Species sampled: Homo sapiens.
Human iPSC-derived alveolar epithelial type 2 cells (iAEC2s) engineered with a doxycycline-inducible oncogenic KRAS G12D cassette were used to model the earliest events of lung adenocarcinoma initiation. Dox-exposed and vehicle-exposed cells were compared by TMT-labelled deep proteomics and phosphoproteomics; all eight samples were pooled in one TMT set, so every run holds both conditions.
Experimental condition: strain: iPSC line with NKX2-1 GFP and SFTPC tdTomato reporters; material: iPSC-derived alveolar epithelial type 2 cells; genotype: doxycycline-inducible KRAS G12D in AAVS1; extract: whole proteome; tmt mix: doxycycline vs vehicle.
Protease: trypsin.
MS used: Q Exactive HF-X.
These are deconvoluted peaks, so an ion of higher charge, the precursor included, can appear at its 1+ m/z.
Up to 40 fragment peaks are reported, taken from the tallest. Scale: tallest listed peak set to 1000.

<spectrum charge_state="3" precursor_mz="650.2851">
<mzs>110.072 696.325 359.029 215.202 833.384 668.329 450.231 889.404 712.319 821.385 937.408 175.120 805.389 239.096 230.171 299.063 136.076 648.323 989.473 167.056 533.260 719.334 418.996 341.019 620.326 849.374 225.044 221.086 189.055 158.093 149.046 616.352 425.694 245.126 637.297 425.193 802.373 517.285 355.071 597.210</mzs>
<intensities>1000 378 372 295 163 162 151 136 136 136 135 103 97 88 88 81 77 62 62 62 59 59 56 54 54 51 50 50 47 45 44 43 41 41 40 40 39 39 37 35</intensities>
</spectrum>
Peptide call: [+229.1629]-DMGYHVSM[+15.9949]M[+15.9949]ADSTSR, strong, 85%
Modifications: a TMT 6/10/11-plex tag on the N-terminus, oxidation on M8 and oxidation on M9
Mass error: +0.4 ppm
Share of listed intensity explained: 51%
Bonds covered: 5 of 14
Species: Homo sapiens
Measured neutral mass: 1947.833 Da
Fragment assignments:
mz,ion
110.072,H immonium
136.076,Y immonium
158.093,y1-NH3
175.120,y1
230.171,intact tag
245.126,y2-NH3
450.231,y4
533.260,b3
668.329,a4
696.325,b4
719.334,y7-CH4SO
805.389,a5
833.384,b5